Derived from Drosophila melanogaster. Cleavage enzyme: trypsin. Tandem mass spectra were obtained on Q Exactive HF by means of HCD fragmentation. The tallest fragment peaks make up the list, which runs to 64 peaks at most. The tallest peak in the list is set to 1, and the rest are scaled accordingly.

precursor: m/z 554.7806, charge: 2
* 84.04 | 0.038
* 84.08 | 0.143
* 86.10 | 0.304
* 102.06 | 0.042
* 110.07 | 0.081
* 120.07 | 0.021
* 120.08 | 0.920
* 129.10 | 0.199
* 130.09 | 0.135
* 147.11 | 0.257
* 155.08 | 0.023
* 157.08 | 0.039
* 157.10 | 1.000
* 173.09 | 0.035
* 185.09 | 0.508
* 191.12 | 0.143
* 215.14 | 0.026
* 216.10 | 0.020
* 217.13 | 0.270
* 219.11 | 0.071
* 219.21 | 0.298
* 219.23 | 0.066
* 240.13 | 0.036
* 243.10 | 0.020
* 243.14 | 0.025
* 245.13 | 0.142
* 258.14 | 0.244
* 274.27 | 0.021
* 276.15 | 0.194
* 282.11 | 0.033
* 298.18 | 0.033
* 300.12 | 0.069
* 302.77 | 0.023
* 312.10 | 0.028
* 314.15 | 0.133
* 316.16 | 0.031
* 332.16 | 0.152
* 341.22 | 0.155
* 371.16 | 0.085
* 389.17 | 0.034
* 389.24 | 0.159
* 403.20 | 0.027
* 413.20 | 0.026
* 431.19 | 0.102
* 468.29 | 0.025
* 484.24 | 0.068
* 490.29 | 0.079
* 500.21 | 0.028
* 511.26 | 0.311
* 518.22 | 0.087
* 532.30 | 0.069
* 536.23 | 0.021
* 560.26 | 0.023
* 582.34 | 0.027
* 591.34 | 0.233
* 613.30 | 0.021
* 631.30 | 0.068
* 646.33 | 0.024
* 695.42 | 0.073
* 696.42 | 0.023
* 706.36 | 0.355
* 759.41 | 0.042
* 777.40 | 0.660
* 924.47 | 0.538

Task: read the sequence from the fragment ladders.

With m/z 554.7806 and charge 2+, the precursor has a neutral mass of 1107.547 Da.

y series from the C-terminal end, starting value H2O + H+ (19.018):
y1 147.11: +128.09 = K
y2 276.15: +129.04 = E
y3 389.24: +113.09 = L/I
y4 490.29: +101.05 = T
y5 591.34: +101.05 = T
y6 706.36: +115.02 = D
y7 777.40: +71.04 = A
y8 924.47: +147.07 = F
Going from the last y ion to the whole peptide (MH+): 184.08 = maybe P + S; order not shown

From a start of one proton (1.007), the b ions read from the N-terminal end:
b2 185.09: +184.08 = maybe P + S; order not shown
b3 332.16: +147.07 = F
b4 403.20: +71.04 = A
b5 518.22: +115.02 = D

Combined: [gap 184.08]FADTTLEK. These steps give only the mass of each gap. Read L as L or I.

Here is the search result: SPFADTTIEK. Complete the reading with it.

SP accounts for the 184.08 gap (calc. 184.085).
Peptide mass: 1107.545 Da (calculated).

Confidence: 99%
Annotation: 84.04 (E-H2O immonium); 84.08 (K-NH3 immonium); 86.10 (L/I immonium); 102.06 (E immonium); 120.08 (F immonium); 129.10 (y(1)-H2O+); 130.09 (y(1)-NH3+); 147.11 (y(1)+); 157.10 (a(2)+); 185.09 (b(2)+); 191.12 (internal-FA-CO); 215.14 (internal-TI); 217.13 (internal-PF-CO); 219.11 (internal-FA); 243.14 (internal-IE); 245.13 (internal-PF); 258.14 (y(2)-H2O+); 276.15 (y(2)+); 314.15 (b(3)-H2O+); 316.16 (internal-PFA); 332.16 (b(3)+); 389.17 (internal-ADTT); 389.24 (y(3)+); 403.20 (b(4)+); 431.19 (internal-PFAD); 490.29 (y(4)+); 500.21 (b(5)-H2O+); 511.26 (y(9)++); 518.22 (b(5)+); 591.34 (y(5)+); 706.36 (y(6)+); 777.40 (y(7)+); 924.47 (y(8)+)